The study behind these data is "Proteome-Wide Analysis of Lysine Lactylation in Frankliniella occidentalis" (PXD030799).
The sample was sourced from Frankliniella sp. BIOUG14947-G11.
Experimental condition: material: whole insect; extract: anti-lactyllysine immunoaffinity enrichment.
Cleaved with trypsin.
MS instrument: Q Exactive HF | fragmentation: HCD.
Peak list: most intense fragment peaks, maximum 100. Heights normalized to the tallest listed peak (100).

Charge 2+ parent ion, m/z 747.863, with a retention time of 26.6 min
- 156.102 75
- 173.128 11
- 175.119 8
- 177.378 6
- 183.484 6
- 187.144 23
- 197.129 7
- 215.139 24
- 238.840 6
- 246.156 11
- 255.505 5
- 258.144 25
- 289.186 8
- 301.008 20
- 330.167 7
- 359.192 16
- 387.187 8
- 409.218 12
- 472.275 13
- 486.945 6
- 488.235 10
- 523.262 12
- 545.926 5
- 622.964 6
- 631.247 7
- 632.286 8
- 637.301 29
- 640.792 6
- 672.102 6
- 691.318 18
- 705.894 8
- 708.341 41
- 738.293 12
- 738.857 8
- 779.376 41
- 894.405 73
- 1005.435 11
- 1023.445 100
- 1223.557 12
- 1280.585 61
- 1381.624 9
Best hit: ITGK[+72.0211]EDAANNYAR - medium, 80%; or LTGK[+72.0211]EDAANNYAR - very low, 10%
Measured neutral mass: 1493.711 Da
Annotation, taking the likeliest candidate: 175.119 y(1), 187.144 a(2), 197.129 b(2)-H2O, 215.139 b(2), 246.156 y(2), 258.144 int. GK[+72.0211], 330.167 int. K[+72.0211]E, 359.192 int. TGK[+72.0211], 387.187 int. GK[+72.0211]E, 409.218 y(3), 472.275 b(4), 488.235 int. TGK[+72.0211]E, 523.262 y(4), 632.286 y(11)-NH3 2+, 637.301 y(5), 640.792 y(11) 2+, 691.318 y(12) 2+, 708.341 y(6), 738.857 precursor-H2O 2+, 779.376 y(7), 894.405 y(8), 1005.435 y(9)-H2O, 1023.445 y(9), 1223.557 y(10), 1280.585 y(11), 1381.624 y(12)